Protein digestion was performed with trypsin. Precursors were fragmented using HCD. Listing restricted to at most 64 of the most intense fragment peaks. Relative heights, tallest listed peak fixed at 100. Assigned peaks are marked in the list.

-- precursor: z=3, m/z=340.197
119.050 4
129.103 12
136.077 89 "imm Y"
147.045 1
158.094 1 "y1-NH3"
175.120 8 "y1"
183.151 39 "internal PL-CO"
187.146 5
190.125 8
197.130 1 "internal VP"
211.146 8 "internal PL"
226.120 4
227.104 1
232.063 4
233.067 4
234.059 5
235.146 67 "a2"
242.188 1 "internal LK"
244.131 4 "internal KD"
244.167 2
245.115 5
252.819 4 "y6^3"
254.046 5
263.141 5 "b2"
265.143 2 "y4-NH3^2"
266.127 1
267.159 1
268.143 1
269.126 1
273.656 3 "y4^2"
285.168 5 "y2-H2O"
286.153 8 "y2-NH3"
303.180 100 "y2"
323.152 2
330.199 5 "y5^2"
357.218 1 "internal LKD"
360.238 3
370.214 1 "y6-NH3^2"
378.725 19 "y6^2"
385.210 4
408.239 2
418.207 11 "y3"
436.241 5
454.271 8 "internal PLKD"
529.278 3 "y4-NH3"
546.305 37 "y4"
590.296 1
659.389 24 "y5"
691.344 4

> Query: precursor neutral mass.
Computed: 1017.569 Da. Method: (m/z − 1.00728) × 3.

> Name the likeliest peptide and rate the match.
YVPLKDQR
Conf.: 0.99